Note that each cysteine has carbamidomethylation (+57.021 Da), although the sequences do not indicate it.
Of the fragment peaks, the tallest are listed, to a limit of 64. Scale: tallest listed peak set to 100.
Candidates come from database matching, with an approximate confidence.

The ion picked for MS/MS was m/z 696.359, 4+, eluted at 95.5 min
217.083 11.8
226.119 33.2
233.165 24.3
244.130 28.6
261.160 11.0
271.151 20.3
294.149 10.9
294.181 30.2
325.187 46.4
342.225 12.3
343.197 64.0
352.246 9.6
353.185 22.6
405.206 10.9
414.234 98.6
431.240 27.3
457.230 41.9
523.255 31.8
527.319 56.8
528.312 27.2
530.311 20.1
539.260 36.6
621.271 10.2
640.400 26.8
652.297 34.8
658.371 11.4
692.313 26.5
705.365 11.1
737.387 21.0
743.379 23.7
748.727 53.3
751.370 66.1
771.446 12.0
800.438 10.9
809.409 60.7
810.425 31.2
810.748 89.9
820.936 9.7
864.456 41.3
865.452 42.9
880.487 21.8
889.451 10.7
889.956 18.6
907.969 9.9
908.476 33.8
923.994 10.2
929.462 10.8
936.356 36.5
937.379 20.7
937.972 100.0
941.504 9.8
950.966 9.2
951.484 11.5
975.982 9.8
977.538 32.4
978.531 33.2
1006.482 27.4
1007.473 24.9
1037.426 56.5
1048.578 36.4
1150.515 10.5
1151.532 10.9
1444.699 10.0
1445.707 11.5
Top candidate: [-17.0265]-QGALWNRVPCFLRDWELQVHFK
Match confidence: fairly high
Formula: C130H188N36O31S; Intensity explained: 37%; Bond coverage: 10 of 21; Stretches of unproven order: Q1-L4, N6-R7, C10-E16, F21-K22
Annotation:
y2 294.181
a4 325.187
b4 353.185
b7²⁺ 405.206
y3 431.240
WNR internal 457.230
y4 530.311
b5 539.260
y5 658.371
y17³⁺ 748.727
y6 771.446
y12-H2O²⁺ 800.438
b7 809.409
y18³⁺ 810.748
y13²⁺ 889.451
y13²⁺ iso1 889.956
b8 908.476
y14-NH3²⁺ 929.462
y14²⁺ 937.972
b16²⁺ 1006.482

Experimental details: Sample from Homo sapiens. The sample: strain: U2OS; treatment: hydroxyurea; time: 24 h; extract: His10-SUMO-2 conjugate purification (denaturing). Digest: trypsin. Fragmentation was carried out by HCD.